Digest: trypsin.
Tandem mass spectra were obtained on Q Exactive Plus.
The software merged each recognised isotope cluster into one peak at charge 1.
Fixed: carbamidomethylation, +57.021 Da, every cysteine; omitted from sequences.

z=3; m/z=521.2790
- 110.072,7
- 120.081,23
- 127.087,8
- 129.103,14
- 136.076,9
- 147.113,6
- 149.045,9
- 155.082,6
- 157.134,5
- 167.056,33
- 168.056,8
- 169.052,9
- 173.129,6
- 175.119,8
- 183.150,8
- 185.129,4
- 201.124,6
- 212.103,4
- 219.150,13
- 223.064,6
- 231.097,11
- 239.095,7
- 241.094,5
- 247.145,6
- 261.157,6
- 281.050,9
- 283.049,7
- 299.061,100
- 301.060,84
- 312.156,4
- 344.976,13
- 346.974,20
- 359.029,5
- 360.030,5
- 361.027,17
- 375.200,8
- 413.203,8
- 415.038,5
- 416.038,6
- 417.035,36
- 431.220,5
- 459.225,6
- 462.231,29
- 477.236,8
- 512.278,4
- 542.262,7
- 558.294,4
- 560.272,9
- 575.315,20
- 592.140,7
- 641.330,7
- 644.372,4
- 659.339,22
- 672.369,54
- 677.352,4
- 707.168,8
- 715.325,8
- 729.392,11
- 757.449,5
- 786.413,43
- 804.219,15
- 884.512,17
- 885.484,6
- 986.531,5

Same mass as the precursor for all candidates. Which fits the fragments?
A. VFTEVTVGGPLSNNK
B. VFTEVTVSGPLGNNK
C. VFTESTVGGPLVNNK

Pick A, VFTEVTVGGPLSNNK.

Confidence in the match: almost certain
Ions assigned: [(672.369, "y6"), (786.413, "y8"), (462.231, "y4"), (120.081, "F immonium"), (659.339, "b6-18"), (575.315, "y5"), (129.103, "y1-18"), (219.150, "a2"), (729.392, "y7"), (375.200, "y3"), (477.236, "b4"), (247.145, "b2"), (885.484, "y9"), (261.157, "y2"), (459.225, "b4-18"), (147.113, "y1"), (986.531, "y10"), (212.103, "int GGP"), (677.352, "b6"), (558.294, "b5-18")]